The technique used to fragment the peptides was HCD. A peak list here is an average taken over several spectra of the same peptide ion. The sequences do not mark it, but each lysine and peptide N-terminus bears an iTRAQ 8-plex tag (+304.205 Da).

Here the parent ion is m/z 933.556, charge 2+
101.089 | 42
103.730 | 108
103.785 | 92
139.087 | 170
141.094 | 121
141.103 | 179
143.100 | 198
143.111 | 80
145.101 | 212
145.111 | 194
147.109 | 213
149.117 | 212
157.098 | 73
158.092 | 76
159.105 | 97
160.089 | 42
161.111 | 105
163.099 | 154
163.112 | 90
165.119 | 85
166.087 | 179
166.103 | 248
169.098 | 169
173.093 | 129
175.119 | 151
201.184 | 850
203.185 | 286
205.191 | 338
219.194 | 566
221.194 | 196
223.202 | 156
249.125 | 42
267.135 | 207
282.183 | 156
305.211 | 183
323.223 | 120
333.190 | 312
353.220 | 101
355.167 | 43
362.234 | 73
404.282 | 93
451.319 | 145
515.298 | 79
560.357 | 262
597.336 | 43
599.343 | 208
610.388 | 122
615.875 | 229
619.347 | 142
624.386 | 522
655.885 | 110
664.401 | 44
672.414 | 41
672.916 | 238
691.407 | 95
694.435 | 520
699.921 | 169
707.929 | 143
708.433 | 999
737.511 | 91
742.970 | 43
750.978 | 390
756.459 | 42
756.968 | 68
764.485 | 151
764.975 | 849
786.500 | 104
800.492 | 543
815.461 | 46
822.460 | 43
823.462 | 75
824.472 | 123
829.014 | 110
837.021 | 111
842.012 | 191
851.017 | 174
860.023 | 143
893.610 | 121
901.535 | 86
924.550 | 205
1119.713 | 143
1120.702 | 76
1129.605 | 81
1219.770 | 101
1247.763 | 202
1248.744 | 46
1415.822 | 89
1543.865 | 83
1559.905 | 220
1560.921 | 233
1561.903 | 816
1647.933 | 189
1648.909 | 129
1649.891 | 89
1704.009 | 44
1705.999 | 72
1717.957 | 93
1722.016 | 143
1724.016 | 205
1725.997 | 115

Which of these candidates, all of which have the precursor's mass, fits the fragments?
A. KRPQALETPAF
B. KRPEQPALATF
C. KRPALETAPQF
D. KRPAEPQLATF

B
b and y ions with a match: 5 for A, 14 for B, 5 for C and 10 for D.

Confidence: confident
Assignments: 708.433 = b7++ | 764.975 = b8++ | 800.492 = b9++ | 624.386 = b5++ | 672.916 = b6++ | 615.875 = b5-NH3++ | 267.135 = y2 | 924.550 = p-H2O++ | 1247.763 = b5 | 842.012 = b10-H2O++ | 305.211 = tag ion | 166.087 = y1 | 851.017 = b10++ | 699.921 = b7-NH3++ | 282.183 = int(PAL) | 1119.713 = b4 | 619.347 = y6 | 893.610 = b2 | 353.220 = int(PALA) | 1219.770 = a5 | 737.511 = b1 | 1129.605 = y10 | 1120.702 = b4 isotope | 756.968 = b8-NH3++ isotope | 664.401 = b6-NH3++ | 355.167 = int(PEQ) | 249.125 = y2-H2O | 756.459 = b8-NH3++